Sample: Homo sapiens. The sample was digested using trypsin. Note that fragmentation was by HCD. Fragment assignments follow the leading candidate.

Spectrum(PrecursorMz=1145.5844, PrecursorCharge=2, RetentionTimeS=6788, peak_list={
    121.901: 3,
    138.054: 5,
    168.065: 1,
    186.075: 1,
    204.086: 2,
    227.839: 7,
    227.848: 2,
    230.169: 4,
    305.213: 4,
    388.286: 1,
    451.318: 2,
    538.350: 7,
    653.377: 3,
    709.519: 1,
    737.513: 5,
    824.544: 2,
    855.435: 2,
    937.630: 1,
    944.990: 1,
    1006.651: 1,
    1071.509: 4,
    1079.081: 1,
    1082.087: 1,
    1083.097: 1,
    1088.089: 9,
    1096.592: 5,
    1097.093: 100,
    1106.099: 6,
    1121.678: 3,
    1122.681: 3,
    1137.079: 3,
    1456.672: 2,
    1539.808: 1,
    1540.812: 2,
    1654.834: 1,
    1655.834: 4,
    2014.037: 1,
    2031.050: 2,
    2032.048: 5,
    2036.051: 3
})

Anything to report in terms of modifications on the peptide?
Yes, it has a TMTpro tag on the N-terminus, a TMTpro tag on K1, phosphorylation on S4 and a TMTpro tag on K12.

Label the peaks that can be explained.
- 451.318: y1
- 538.350: y2
- 653.377: y3
- 855.435: y5
- 1071.509: y7
- 737.513: b1
- 824.544: b2
- 937.630: b3
- 1006.651: b4-H3PO4
- 1121.678: b5-H3PO4
- 1539.808: b9-H3PO4
- 1654.834: b10-H3PO4
- 709.519: a1
- 1096.592: precursor-H3PO4 2+
- 305.213: cleaved tag
- 1122.681: b5-H3PO4 isotope
- 1540.812: b9-H3PO4 isotope

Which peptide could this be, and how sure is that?
(+304.21)-K(+304.21)SLS(+79.97)DSESDDSK(+304.21), 99%